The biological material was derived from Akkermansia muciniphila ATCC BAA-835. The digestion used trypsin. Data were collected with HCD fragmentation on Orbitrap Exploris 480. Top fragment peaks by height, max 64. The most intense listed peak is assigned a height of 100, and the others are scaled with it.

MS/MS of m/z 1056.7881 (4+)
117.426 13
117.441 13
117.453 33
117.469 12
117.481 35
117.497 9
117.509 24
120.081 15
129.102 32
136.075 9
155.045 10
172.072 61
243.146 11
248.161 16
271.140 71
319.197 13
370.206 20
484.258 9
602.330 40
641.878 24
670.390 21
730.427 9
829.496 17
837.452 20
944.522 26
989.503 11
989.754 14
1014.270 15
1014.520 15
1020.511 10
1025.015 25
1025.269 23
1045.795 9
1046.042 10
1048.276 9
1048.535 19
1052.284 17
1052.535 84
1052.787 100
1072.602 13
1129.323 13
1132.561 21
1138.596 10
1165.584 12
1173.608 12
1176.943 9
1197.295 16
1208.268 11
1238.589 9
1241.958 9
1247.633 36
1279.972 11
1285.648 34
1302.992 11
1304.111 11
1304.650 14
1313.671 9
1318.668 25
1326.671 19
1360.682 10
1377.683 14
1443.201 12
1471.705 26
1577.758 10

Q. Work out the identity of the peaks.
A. 120.081 immonium F, 129.102 y1-18, 136.075 immonium Y, 155.045 b2-17, 172.072 b2, 243.146 a3, 248.161 y2, 271.140 b3, 319.197 y3, 370.206 b4, 484.258 b5, 602.330 y5, 641.878 y11^2, 670.390 y12^2, 730.427 y6, 829.496 y7, 837.452 y21^3, 944.522 y8, 1052.284 parent-18^4, 1052.535 parent-17^4, 1052.787 parent-17^4+i, 1072.602 y9, 1132.561 b30^3, 1138.596 y29^3, 1165.584 b31^3, 1176.943 y30^3, 1208.268 b32^3, 1238.589 b22^2, 1247.633 y32^3, 1285.648 y33^3, 1304.111 b23^2, 1304.650 y22-17^2, 1318.668 y34^3, 1377.683 b24^2, 1443.201 b25^2, 1471.705 b13

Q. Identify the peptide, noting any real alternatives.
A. GNVVNPDDIVREYGADSLRLYEMFMGPLKDVKPWATK, 99%

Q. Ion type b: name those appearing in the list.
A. b2, b3, b4, b5, b13, b22, b23, b24, b25, b30, b31 and b32.

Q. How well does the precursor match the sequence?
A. The calculated m/z equals 1056.7869; accordingly, the error equals +1.2 ppm.

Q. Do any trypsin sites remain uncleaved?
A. Missed after R11, R19 and K29; count 3.

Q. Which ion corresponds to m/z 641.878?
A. At m/z 641.878 the ion is y11^2, which denotes the last 11 residues (PLKDVKPWATK), charge 2+.